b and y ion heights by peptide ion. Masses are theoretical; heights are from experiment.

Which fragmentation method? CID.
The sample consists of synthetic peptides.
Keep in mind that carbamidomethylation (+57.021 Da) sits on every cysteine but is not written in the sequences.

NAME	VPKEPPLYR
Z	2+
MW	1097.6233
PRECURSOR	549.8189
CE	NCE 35
500.285 100 <y8++>
645.372 99 <y5>
451.758 80 <y7++>
454.266 37 <b4>
774.414 35 <y6>
902.509 20 <y7>
325.223 11 <b3>
323.190 6 <y5++>
175.119 5 <y1>
197.128 4 <b2>
924.519 3 <b8>
462.763 2 <b8++>
338.182 1 <y2>
451.266 1 <y3>
761.456 1 <b7>
999.562 1 <y8>

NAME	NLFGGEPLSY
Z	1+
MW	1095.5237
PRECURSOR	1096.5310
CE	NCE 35
479.250 100 <y4>
915.457 67 <b9>
869.404 56 <y8>
618.288 44 <b6>
828.425 41 <b8>
722.336 20 <y7>
982.488 6 <y9>
375.203 4 <b3>
608.293 4 <y5>
665.314 3 <y6>
715.341 3 <b7>
382.197 1 <y3>
432.224 1 <b4>

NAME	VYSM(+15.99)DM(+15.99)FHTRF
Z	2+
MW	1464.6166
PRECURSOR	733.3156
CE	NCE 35
650.776 100 <b10++>
602.250 65 <y9++>
683.781 39 <y10++>
560.294 35 <y4>
423.235 30 <y3>
854.398 22 <y6>
572.726 17 <b9++>
707.362 17 <y5>
350.171 13 <b3>
558.734 13 <y8++>
1043.396 13 <b8>
1203.492 13 <y9>
322.187 9 <y2>
612.233 9 <b5>
906.337 9 <b7>
969.425 9 <y7>
263.139 4 <b2>
497.206 4 <b4>
1144.444 4 <b9>

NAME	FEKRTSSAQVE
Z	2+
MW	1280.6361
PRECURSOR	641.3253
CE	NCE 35
567.799 100 <b10++>
503.270 64 <y9++>
518.265 39 <b9++>
1035.522 24 <b9>
907.463 22 <b8>
277.118 13 <b2>
247.129 10 <y2>
561.314 10 <b4>
749.394 9 <b6>
620.289 8 <y6>
1005.532 7 <y9>
836.426 6 <b7>
877.437 5 <y8>
1134.575 5 <y10>
375.187 4 <y3>
454.235 4 <b8++>
446.225 3 <y4>
662.362 3 <b5>
439.222 2 <y8++>
533.257 2 <y5>

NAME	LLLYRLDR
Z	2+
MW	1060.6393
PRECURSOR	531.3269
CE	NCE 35
887.535 100 <b7>
175.119 34 <y1>
227.175 12 <b2>
418.243 11 <y6++>
403.230 9 <y3>
659.424 6 <b5>
474.785 5 <y7++>
503.323 5 <b4>
835.478 4 <y6>
290.146 2 <y2>
340.259 2 <b3>
361.701 2 <y5++>
772.508 2 <b6>
559.331 1 <y4>
722.394 1 <y5>

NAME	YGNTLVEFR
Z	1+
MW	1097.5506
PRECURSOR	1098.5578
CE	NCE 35
322.187 100 <y2>
663.382 44 <y5>
764.430 43 <y6>
878.473 38 <y7>
550.298 19 <y4>
451.230 16 <y3>
549.267 15 <b5>
648.335 15 <b6>
935.495 15 <y8>
436.183 13 <b4>
777.378 13 <b7>
335.135 9 <b3>
924.446 9 <b8>

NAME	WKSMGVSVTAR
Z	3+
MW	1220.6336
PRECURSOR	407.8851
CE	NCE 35
347.204 100 <y3>
533.304 59 <y5>
267.131 50 <b4++>
388.692 36 <b7++>
689.344 36 <b6>
345.201 35 <y7++>
446.272 32 <y4>
438.226 19 <b8++>
402.214 17 <b3>
246.156 13 <y2>
488.750 13 <b9++>
223.640 9 <y4++>
590.276 7 <b5>
776.376 7 <b7>
316.690 4 <y6++>
518.284 4 <y10++>
175.119 3 <y1>
315.182 3 <b2>
454.237 3 <y9++>
158.094 2 <b2++>
201.610 2 <b3++>
524.268 2 <b10++>
174.106 1 <y3++>

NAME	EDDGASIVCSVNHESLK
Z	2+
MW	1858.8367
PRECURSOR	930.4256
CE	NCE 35
1172.573 100 <y10>
1073.504 92 <y9>
750.877 79 <y14++>
808.391 57 <y15++>
913.474 46 <y8>
686.848 31 <y12++>
727.373 30 <y6>
1372.689 22 <y12>
1285.657 18 <y11>
826.442 14 <y7>
757.315 11 <b14++>
613.330 10 <y5>
476.271 8 <y4>
865.904 7 <y16++>
1513.622 7 <b14>
347.229 6 <y3>
688.278 6 <b7>
692.794 6 <b13++>
787.347 6 <b8>
643.332 5 <y11++>
722.367 5 <y13++>
1384.580 5 <b13>
1713.738 5 <b16>
586.790 4 <y10++>
488.162 3 <b5>
575.194 3 <b6>
857.373 3 <b16++>
1600.654 3 <b15>
417.125 2 <b4>
537.256 2 <y9++>
947.378 2 <b9>
1133.478 2 <b11>
1247.521 2 <b12>
1500.748 2 <y14>
800.831 1 <b15++>

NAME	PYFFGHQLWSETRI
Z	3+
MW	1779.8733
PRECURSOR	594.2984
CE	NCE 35
585.307 100 <y9++>
760.886 98 <y12++>
842.418 57 <y13++>
605.325 40 <y5>
791.405 40 <y6>
495.745 38 <b8++>
439.203 36 <b7++>
825.397 26 <b13++>
687.352 21 <y11++>
389.251 19 <y3>
261.123 17 <b2>
904.489 17 <y7>
555.260 14 <b4>
613.817 14 <y10++>
518.293 12 <y4>
749.341 12 <b6>
375.174 10 <b6++>
990.483 10 <b8>
408.192 7 <b3>
516.777 7 <y8++>
588.785 7 <b9++>
632.301 7 <b10++>
696.822 7 <b11++>
747.346 7 <b12++>
612.282 5 <b5>
877.399 5 <b7>
1032.547 5 <y8>
288.203 2 <y2>
396.206 2 <y6++>